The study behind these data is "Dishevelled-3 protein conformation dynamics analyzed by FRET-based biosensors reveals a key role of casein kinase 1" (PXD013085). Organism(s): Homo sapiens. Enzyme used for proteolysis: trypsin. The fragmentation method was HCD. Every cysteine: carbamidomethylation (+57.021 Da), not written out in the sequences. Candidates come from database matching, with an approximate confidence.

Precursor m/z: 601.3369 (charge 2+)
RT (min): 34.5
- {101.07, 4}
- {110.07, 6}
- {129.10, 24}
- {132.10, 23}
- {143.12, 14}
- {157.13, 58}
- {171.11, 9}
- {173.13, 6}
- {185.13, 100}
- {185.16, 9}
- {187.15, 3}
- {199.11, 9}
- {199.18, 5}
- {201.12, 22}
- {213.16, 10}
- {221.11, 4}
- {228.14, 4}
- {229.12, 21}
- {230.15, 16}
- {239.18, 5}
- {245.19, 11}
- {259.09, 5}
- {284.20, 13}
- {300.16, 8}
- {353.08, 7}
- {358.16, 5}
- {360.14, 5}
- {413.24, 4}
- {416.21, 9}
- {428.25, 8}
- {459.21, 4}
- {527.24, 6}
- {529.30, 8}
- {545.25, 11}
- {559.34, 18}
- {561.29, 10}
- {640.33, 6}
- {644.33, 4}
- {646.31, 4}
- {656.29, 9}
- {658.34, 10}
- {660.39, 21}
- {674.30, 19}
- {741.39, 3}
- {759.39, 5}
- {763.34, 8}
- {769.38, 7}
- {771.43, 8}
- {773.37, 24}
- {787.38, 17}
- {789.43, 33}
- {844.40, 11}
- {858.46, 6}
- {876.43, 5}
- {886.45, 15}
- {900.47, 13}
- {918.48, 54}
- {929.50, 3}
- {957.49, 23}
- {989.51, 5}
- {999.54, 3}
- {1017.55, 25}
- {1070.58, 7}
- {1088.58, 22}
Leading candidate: LAVEETKGELL [99%]
Modifications: none
Molecular formula: C53H92N12O19
Precursor error: -0.8 ppm
Bonds covered: 9 of 10
Protein: N-alpha-acetyltransferase 15, NatA auxiliary subunit (NAA15, Q9BXJ9)
Residues: 224-234
Taxon: Homo sapiens
Cleavage: one end was not made by the enzyme
Peak labels: y1 at 132.10 | internal-AV-CO at 143.12 | a2 at 157.13 | internal-AV at 171.11 | b2 at 185.13 | internal-VE-CO at 201.12 | internal-VE at 229.12 | internal-TK at 230.15 | y2 at 245.19 | internal-EE at 259.09 | b3 at 284.20 | internal-AVE at 300.16 | internal-VEE at 358.16 | internal-EET at 360.14 | b4 at 413.24 | internal-ETKG at 416.21 | internal-KGEL at 428.25 | internal-VEET at 459.21 | y5 at 559.34 | y6 at 660.39 | b7 at 771.43 | y7 at 789.43 | y8-H2O at 900.47 | y8 at 918.48 | a9 at 929.50 | b9 at 957.49 | y9-H2O at 999.54 | y9 at 1017.55 | b10 at 1070.58 | y10 at 1088.58